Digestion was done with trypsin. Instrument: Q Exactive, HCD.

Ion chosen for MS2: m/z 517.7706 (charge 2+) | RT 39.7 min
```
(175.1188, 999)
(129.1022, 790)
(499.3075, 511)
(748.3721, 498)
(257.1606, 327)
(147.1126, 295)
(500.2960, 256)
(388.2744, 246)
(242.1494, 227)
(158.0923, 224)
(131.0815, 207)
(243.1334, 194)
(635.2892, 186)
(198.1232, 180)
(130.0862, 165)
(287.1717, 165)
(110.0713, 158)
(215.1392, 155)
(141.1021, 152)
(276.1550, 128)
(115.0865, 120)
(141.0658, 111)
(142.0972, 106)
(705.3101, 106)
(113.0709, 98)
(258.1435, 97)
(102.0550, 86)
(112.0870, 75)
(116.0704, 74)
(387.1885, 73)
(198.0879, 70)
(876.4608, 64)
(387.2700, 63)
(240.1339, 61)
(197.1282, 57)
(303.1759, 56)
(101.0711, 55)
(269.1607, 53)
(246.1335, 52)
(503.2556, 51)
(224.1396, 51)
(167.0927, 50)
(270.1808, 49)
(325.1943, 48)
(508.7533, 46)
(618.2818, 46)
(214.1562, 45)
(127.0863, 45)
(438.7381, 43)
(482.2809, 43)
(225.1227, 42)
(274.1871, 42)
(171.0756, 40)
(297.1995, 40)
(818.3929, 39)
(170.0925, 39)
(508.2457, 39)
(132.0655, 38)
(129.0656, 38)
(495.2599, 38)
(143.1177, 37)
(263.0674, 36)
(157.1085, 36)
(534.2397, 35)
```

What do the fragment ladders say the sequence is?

For precursor m/z 517.7706 and charge 2+: neutral mass 1033.527 Da.

Here is the y series, read from the C-terminus and starting from water plus a proton (19.018):
y1 147.1126: +128.0948 = K
y2 276.1550: +129.0424 = E
y4 534.2397: +258.0847 = perhaps E + E
y5 635.2892: +101.0495 = T
y6 748.3721: +113.0829 = L/I
y7 876.4608: +128.0887 = K
The gap from the last y ion to the whole peptide (MH+) is 158.07, which corresponds to T with the terminal +57.02

Together the steps give [Carbamidomethyl]-TKLT[gap 258.0847]EK, with each open stretch written as its mass. Read L as L or I.

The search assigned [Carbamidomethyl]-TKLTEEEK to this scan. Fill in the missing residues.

- EE: calculated 258.085, observed 258.0847
Peptide mass: 1033.529 Da (calculated).

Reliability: 0.85
Fragment assignments: 147.1126 (y1), 276.1550 (y2), 534.2397 (y4), 635.2892 (y5), 748.3721 (y6), 876.4608 (y7), 438.7381 (y7^2+), 287.1717 (b2), 129.1022 (y1-18), 130.0862 (y1-17), 258.1435 (y2-18), 387.1885 (y3-18), 269.1607 (b2-18), 242.1494 (b4-18^2+), 131.0815 (a1), 102.0550 (E immonium)